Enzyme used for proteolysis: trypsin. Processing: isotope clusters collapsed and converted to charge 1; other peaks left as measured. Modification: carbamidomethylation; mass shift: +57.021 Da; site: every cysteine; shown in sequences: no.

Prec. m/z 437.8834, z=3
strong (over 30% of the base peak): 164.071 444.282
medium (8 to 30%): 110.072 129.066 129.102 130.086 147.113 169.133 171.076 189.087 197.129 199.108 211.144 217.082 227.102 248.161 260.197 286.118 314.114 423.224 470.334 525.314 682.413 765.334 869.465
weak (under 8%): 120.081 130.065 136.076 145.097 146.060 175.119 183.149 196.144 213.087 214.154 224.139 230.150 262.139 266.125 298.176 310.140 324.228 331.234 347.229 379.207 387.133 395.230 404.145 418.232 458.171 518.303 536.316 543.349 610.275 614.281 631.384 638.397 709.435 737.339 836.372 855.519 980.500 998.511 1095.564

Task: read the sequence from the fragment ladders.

Taking the precursor at m/z 437.8834 with its charge of 3+, we get a neutral mass of 1310.628 Da.

y ions, from the C-terminus, starting at water plus a proton (19.018):
y1 147.113: +128.095 = K
y2 260.197: +113.084 = L/I
y3 331.234: +71.037 = A
y5 525.314: +194.080 = possibly G + H (order not shown)
y6 638.397: +113.083 = L/I
y7 709.435: +71.038 = A
y8 869.465: +160.030 = C(+57.02)
y9 998.511: +129.046 = E
y10 1095.564: +97.053 = P
Subtracting the last y ion from MH+: 216.07 = possibly D + T, or E + S (order not shown)

Sequence with mass gaps: [216.07]PECAL[194.080]ALK. Mass does not tell L from I, so L stands for either.

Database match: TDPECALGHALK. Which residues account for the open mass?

Gap 216.07 -> TD (216.075)
Gap 194.080 -> GH (194.080)
Whole peptide: calculated 1310.629 Da, measured 1310.628.

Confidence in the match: confident
Ion assignments:
| m/z | ion |
|---|---|
| 110.072 | imm H |
| 129.102 | y_1-H2O |
| 130.086 | y_1-NH3 |
| 147.113 | y_1 |
| 189.087 | a_2 |
| 217.082 | b_2 |
| 260.197 | y_2 |
| 266.125 | int. GHA |
| 331.234 | y_3 |
| 379.207 | int. ALGH |
| 387.133 | int. PEC |
| 458.171 | int. PECA |
| 525.314 | y_5 |
| 638.397 | y_6 |
| 709.435 | y_7 |
| 869.465 | y_8 |
| 980.500 | y_9-H2O |
| 998.511 | y_9 |
| 1095.564 | y_10 |